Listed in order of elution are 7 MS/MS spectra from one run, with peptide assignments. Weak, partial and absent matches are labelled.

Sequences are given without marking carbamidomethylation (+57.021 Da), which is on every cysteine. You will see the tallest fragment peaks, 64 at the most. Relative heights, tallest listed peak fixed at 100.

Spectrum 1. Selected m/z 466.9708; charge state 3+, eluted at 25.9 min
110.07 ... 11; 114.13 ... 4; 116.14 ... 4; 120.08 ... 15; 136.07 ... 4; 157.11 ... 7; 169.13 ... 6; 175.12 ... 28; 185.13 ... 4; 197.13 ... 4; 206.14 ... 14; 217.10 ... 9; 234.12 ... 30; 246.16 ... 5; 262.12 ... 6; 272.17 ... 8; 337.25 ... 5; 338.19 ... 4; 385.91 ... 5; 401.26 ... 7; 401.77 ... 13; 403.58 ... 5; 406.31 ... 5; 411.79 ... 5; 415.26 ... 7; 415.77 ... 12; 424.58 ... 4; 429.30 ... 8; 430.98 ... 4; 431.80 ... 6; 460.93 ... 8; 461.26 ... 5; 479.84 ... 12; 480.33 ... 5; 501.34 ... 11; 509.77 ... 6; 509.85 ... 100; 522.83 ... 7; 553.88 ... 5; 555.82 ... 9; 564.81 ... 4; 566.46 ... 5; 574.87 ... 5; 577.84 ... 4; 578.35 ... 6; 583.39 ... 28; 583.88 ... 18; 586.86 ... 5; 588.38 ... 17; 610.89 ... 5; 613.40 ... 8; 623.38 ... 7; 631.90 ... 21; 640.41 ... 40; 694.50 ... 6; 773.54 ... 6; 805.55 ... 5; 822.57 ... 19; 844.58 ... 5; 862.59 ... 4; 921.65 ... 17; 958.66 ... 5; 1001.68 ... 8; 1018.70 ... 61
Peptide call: [+32.0564]-SNFPVQQK[+32.0564]K[+32.0564]AR
Confidence: highly likely, 90%
Mods: a deuterated dimethyl label on the N-terminus, a deuterated dimethyl label on K8 and a deuterated dimethyl label on K9
Cleavages seen: 9 of 10
From protein: Trifunctional purine biosynthetic protein adenosine-3 (Gart, Q64737)
Order not shown by the fragments: none
Interpreted peaks: y_1 175.12, y_2 246.16, y_3 406.31, y_4 566.46, y_6 822.57, y_6^2 411.79, y_7 921.65, y_8 1018.70, y_8^2 509.85, y_9^2 583.39, y_10^2 640.41, y_1-18 157.11, y_6-17 805.55, y_8-17 1001.68, y_8-17^2 501.34, y_9-17^2 574.87, y_10-17^2 631.90, a_2 206.14, internal-PV-28 169.13, internal-PV 197.13, internal-NF 262.12, internal-PVQQK[+32.0564] 613.40, internal-PVQQK[+32.0564]K[+32.0564] 773.54, immonium F 120.08

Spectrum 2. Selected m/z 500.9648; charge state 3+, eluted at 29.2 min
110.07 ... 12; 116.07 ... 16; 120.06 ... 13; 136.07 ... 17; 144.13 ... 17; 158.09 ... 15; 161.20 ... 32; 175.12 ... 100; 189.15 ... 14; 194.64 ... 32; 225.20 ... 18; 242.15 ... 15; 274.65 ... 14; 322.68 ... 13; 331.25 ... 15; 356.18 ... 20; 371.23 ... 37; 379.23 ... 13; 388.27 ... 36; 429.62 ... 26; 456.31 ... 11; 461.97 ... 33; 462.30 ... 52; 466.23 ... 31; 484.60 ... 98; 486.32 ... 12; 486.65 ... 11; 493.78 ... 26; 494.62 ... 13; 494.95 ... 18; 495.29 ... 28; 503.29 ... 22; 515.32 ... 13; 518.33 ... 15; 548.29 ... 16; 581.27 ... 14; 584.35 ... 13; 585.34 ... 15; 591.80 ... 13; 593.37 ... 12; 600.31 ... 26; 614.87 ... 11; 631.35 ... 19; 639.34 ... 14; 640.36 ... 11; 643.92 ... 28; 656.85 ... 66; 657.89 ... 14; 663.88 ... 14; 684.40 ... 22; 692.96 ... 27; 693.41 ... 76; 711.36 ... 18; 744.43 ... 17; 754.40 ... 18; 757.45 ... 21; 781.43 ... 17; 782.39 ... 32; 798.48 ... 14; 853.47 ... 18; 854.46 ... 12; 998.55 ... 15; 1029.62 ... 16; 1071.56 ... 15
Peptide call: [+28.0313]-SAEK[+28.0313]TALLQDGK[+28.0313]R
Confidence: highly likely, 90%
Mods: dimethylation on the N-terminus, dimethylation on K4 and dimethylation on K12
Cleavages seen: 11 of 12
From protein: Protein DPCD (Dpcd, Q8BPA8)
Order not shown by the fragments: T5-A6
Interpreted peaks: y_1 175.12, y_2 331.25, y_3 388.27, y_3^2 194.64, y_4 503.29, y_5 631.35, y_6 744.43, y_9 1029.62, y_10^2 593.37, y_11^2 657.89, y_12^2 693.41, b_1 116.07, b_6^2 322.68, b_7 757.45, b_7^2 379.23, b_12^2 663.88, y_1-17 158.09, y_12-18^2 684.40, parent-18^3 494.95, parent-17^3 495.29

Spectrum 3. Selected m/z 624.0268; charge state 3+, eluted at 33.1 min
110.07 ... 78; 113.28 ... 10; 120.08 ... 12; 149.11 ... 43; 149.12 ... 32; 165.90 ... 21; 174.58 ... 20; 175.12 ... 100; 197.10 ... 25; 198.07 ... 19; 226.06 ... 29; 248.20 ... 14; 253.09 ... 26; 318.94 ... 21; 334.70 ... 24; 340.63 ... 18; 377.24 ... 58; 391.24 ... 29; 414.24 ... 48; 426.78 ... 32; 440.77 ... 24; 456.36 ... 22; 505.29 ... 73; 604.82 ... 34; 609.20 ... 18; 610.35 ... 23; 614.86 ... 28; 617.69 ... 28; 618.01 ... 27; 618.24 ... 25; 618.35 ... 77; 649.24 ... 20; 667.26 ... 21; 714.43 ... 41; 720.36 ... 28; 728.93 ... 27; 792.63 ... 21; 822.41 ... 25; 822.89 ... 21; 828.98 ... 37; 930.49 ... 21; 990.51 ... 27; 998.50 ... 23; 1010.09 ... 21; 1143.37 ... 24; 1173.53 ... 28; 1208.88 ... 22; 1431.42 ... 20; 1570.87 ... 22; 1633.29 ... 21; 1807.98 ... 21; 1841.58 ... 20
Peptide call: GRPSGK[+28.0313]GIVEFSGK[+28.0313]PAAR
Confidence: less likely, 35%
Interpreted peaks: y_1 175.12, y_4 414.24, y_7 714.43, y_16^2 828.98, b_7^2 334.70, b_8^2 391.24, b_9^2 440.77, b_10^2 505.29, b_2-17 197.10, parent-17^3 618.35, immonium F 120.08

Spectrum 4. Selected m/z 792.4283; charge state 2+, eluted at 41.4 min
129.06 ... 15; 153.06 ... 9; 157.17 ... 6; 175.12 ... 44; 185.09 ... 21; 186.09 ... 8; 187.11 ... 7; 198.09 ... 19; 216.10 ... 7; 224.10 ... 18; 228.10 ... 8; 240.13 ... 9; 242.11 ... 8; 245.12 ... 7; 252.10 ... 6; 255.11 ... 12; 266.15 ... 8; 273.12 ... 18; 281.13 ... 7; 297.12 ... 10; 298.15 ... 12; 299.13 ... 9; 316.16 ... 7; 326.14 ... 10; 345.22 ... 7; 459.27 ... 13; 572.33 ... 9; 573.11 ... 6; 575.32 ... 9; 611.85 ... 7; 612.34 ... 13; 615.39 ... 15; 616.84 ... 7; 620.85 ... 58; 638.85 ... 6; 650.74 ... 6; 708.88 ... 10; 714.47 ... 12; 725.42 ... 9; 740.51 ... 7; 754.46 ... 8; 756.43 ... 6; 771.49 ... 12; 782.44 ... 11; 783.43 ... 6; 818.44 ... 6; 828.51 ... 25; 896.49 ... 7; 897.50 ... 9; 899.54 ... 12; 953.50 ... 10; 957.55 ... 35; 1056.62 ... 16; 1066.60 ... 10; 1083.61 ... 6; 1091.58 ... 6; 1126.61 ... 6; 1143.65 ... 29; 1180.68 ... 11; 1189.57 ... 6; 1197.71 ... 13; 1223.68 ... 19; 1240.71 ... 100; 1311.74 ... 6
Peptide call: GSAGAPSVENVK[+28.0313]NGIR
Confidence: highly likely, 90%
Mods: dimethylation on K12
Cleavages seen: 12 of 15
From protein: Protein phosphatase 1A (Ppm1a, P49443)
Order not shown by the fragments: G1-A3, G14-I15
Interpreted peaks: y_1 175.12, y_3 345.22, y_4 459.27, y_5 615.39, y_6 714.47, y_7 828.51, y_8 957.55, y_9 1056.62, y_10 1143.65, y_10^2 572.33, y_11 1240.71, y_11^2 620.85, y_12 1311.74, b_3 216.10, b_4 273.12, y_10-17 1126.61, y_11-17 1223.68, y_11-18^2 611.85, y_11-17^2 612.34, b_3-18 198.09, b_4-18 255.11, b_5-18 326.14, a_4 245.12, parent-18^2 783.43, internal-AG 129.06, internal-PS 185.09, internal-SV 187.11

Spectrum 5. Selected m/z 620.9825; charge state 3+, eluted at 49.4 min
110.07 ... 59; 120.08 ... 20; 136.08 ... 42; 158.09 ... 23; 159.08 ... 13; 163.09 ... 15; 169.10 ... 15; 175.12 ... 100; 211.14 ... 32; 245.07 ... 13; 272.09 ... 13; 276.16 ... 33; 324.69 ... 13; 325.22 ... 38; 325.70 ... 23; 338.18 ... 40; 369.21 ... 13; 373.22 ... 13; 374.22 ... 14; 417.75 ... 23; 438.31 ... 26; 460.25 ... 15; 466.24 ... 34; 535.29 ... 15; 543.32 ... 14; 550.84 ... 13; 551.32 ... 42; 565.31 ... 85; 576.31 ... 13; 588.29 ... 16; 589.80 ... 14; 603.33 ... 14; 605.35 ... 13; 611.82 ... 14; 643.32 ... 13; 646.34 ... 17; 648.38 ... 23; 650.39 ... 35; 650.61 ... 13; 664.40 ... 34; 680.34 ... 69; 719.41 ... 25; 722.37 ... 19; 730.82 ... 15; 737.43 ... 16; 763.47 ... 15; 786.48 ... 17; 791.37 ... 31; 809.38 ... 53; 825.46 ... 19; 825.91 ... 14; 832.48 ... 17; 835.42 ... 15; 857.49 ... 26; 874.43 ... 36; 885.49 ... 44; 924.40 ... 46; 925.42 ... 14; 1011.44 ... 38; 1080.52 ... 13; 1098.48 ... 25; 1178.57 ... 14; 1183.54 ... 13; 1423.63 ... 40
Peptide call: LPAK[+28.0313]PEVSSDEDVQYR
Confidence: highly likely, 85%
Mods: dimethylation on K4
Cleavages seen: 13 of 15
From protein: Trifunctional enzyme subunit alpha, mitochondrial (Hadha, Q8BMS1)
Order not shown by the fragments: A3-K4, P5-E6
Interpreted peaks: y_1 175.12, y_2 338.18, y_3 466.24, y_4 565.31, y_5 680.34, y_6 809.38, y_7 924.40, y_8 1011.44, y_9 1098.48, y_12 1423.63, y_14^2 825.91, y_15^2 874.43, b_2 211.14, b_4 438.31, b_6 664.40, b_7 763.47, y_1-17 158.09, y_6-18 791.37, b_8-18 832.48, b_15-17^2 835.42, internal-PA 169.10, internal-DE 245.07, internal-PAK[+28.0313] 325.22, internal-PAK[+28.0313]PE 551.32, internal-PAK[+28.0313]PEV 650.39, immonium Y 136.08

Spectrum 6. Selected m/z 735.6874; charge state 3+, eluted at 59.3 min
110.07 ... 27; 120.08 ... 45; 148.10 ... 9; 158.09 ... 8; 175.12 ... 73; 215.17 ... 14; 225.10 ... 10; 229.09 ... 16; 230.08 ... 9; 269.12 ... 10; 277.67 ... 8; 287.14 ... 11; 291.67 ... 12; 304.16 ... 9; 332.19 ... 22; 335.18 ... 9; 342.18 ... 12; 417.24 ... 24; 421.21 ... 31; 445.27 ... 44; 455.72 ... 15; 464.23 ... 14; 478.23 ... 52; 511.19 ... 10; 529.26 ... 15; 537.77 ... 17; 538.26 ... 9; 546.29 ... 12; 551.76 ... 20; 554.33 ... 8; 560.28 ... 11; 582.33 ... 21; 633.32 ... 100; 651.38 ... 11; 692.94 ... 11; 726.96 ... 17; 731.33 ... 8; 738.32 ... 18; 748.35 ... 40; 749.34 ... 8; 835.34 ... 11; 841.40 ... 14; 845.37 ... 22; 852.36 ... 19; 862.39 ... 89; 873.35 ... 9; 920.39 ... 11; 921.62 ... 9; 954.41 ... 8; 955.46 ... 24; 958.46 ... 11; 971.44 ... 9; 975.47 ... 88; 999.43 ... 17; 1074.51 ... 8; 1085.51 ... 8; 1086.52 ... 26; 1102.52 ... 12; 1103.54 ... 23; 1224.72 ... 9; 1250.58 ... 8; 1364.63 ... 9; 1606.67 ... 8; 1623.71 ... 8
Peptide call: [+32.0564]-ANNLHSGDNFQLNDSEIER
Confidence: highly likely, 90%
Mods: a deuterated dimethyl label on the N-terminus
Cleavages seen: 15 of 18
From protein: Oxysterol-binding protein-related protein 8 (Osbpl8, B9EJ86)
Order not shown by the fragments: A1-N3, G7-D8
Interpreted peaks: y_1 175.12, y_2 304.16, y_3 417.24, y_4 546.29, y_5 633.32, y_6 748.35, y_7 862.39, y_8 975.47, y_9 1103.54, y_10 1250.58, y_11 1364.63, y_14 1623.71, b_3 332.19, b_4 445.27, b_5 582.33, b_5^2 291.67, b_6^2 335.18, b_8 841.40, b_8^2 421.21, b_9 955.46, b_9^2 478.23, b_10 1102.52, b_10^2 551.76, y_1-17 158.09, y_2-17 287.14, y_4-17 529.26, y_6-17 731.33, y_7-17 845.37, y_8-17 958.46, y_9-17 1086.52, b_10-17 1085.51, a_5 554.33, internal-HS 225.10, internal-NN 229.09, internal-DN 230.08, internal-NNL 342.18, immonium H 110.07, immonium F 120.08

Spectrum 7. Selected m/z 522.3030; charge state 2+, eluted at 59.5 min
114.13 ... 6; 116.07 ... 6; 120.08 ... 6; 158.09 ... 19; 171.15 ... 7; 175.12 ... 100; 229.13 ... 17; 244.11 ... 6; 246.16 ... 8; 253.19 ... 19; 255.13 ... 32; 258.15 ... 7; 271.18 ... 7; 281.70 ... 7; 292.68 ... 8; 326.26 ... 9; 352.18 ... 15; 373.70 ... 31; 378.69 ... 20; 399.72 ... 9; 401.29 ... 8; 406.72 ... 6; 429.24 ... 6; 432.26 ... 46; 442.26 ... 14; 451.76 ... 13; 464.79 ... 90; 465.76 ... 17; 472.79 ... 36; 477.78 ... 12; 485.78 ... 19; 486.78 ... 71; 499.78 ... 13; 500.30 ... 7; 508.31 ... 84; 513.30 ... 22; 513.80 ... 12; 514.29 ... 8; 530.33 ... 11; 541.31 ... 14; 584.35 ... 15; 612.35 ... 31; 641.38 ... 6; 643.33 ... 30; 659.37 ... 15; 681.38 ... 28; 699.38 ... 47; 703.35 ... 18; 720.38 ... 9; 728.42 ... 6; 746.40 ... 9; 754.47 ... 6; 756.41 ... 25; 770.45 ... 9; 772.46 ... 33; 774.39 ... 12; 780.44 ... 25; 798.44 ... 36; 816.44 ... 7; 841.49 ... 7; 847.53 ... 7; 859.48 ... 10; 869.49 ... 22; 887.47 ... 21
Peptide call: ALSLEEILR
Confidence: highly likely, 90%
Mods: none
Cleavages seen: 8 of 8
From protein: Spire type actin nucleation factor 1 (Spire1, A0A5H1ZRL1)
Order not shown by the fragments: none
Interpreted peaks: y_1 175.12, y_3 401.29, y_4 530.33, y_5 659.37, y_6 772.46, y_7 859.48, y_8^2 486.78, b_5 514.29, b_6 643.33, b_7 756.41, b_8 869.49, y_1-17 158.09, y_2-17 271.18, y_8-18^2 477.78, a_7 728.42, parent-18^2 513.30, parent-17^2 513.80

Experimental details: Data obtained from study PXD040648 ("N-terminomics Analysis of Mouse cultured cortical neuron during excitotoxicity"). The sample was prepared from Mus musculus. Sample conditions: strain: C57BL/6; material: primary cortical neurons (embryonic, 7 days in vitro); medium: neurobasal medium with B27; extract: N-terminal peptide enrichment (TAILS); fraction: fraction 2. Proteolytic enzyme: trypsin. Note that the data were acquired on LTQ Orbitrap with HCD fragmentation.